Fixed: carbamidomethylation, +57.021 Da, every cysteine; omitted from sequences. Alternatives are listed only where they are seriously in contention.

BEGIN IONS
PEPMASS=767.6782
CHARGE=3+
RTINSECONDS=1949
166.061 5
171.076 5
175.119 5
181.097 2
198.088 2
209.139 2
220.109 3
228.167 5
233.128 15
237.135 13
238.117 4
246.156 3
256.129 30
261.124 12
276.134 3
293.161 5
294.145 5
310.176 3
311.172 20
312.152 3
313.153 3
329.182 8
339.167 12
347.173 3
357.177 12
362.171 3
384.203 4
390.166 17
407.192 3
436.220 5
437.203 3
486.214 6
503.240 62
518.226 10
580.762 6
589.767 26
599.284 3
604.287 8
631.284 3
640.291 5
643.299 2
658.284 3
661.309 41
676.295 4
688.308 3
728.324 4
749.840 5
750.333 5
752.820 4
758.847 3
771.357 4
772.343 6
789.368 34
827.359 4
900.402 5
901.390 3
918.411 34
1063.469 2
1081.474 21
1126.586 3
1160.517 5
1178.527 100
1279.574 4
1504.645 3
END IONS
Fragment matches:
209.14  a2
220.11  y3^2+
237.14  b2
310.18  y2
384.20  b3
688.31  b13^2+
752.82  y13^2+
772.34  b15-18^2+
827.36  y6
1504.65  y13
Proposed sequence: VHFQAVDPDGDGHVSWDEYK
Probability: 0.90
PTMs: none; Calculated mass: 2300.0134 Da; Error: -0.3 ppm; Share of listed intensity explained: 7%; Backbone bonds with an ion: 7 of 19; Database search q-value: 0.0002; Measured neutral mass: 2300.013 Da

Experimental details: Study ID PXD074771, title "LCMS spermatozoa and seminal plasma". Sample: Equus caballus. The digest was prepared with trypsin. Precursors were fragmented using HCD; instrument: Q Exactive HF.